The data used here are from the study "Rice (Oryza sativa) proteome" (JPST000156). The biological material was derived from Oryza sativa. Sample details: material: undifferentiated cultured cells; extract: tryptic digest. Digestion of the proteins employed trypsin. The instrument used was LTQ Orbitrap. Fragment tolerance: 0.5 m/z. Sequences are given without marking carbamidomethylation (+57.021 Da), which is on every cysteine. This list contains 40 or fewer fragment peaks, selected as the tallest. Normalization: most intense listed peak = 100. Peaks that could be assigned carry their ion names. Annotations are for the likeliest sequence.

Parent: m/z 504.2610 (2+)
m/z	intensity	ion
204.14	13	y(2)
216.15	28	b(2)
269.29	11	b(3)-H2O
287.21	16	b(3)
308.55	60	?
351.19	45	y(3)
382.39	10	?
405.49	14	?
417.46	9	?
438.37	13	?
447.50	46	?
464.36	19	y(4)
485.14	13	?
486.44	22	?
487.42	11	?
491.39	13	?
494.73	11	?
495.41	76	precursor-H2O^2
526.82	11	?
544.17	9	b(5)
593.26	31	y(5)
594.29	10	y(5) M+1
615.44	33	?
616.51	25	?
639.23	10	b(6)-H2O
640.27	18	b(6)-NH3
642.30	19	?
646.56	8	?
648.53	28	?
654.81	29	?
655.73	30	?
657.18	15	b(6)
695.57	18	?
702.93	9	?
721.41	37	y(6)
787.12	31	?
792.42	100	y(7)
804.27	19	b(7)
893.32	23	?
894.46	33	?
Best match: TNAQEIFGK
Probability: 99%
Alternatives: -
Mods: none
Chemical formula: C44H70N12O15
Calculated mass: 1006.5084 Da
Backbone bonds with an ion: 6 of 8
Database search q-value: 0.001